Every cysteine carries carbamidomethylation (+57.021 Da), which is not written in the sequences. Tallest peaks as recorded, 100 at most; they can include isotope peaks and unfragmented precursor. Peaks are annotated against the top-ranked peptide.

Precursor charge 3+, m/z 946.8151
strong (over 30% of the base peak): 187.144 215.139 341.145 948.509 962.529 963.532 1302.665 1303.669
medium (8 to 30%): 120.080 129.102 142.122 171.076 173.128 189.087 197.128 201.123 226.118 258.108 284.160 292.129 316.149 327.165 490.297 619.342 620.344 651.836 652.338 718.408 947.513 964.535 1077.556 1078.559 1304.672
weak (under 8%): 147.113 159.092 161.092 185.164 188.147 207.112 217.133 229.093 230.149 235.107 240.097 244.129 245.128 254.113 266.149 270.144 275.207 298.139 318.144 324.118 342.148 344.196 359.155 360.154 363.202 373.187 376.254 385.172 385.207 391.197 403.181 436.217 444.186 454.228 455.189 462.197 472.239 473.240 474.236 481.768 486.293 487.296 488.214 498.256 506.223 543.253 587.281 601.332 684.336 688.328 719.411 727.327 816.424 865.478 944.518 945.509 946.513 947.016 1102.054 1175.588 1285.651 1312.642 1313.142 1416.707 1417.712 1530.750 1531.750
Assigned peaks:
147.11  y1 +K
275.21  y2 +K
376.25  y3 +T
490.30  y4 +N
619.34  y5 +E
718.41  y6 +V
865.48  y7 +F
962.53  y8 +P
481.77  y8^2+
1077.56  y9 +D
1302.67  y11 +PQ
651.84  y11^2+
1416.71  y12 +N
1530.75  y13 +N
1312.64  y24^2+
215.14  b2 +IT
129.10  y1-H2O
601.33  y5-H2O
944.52  y8-H2O
1285.65  y11-NH3
197.13  b2-H2O
284.16  b3-H2O
385.21  b4-H2O
472.24  b5-H2O
187.14  a2
161.09  internal-TS-CO
171.08  internal-TS-H2O
173.13  internal-SI-CO
189.09  internal-TS
201.12  internal-SI
207.11  internal-SF-CO
217.13  internal-PF-CO
226.12  internal-PQ
229.09  internal-NN
230.15  internal-TK
235.11  internal-SF
244.13  internal-GVS
245.13  internal-PF
292.13  internal-SFG
298.14  internal-SID-H2O
316.15  internal-SID
341.15  internal-PQD
344.20  internal-PFV
360.15  internal-DPF
391.20  internal-SFGV
403.18  internal-SIDS
455.19  internal-NPQD
473.24  internal-PFVE
488.21  internal-QDPF
587.28  internal-PFVEN
684.34  internal-PQDPFV
688.33  internal-PFVENT
120.08  immonium F
188.15  a2 13C
342.15  internal-PQD 13C
620.34  y5 13C
652.34  y11^2+ 13C
719.41  y6 13C
963.53  y8 13C
964.54  y8 13C2
1078.56  y9 13C
1303.67  y11 13C
1304.67  y11 13C2
1313.14  y24^2+ 13C
1417.71  y12 13C
1531.75  y13 13C
Sequence: ITSTSFGVSIDSLNNPQDPFVENTKK, probability 99%
Calculated monoisotopic mass: 2837.4083 Da | Mass error: +5.3 ppm | Cleavages seen: 13 of 25 | Measured neutral mass: 2837.423 Da | Residues the ladder does not order: I1-T2, S3-L13, P16-Q17

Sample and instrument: The sample comes from Homo sapiens. Recorded for this sample: clinical group: histologically normal; time: fetal; material: liver; extract: basic reversed-phase peptide fractionation; method: basic reversed-phase fractionation, LTQ Orbitrap Elite; fraction: 25. Peptide fragmentation: HCD.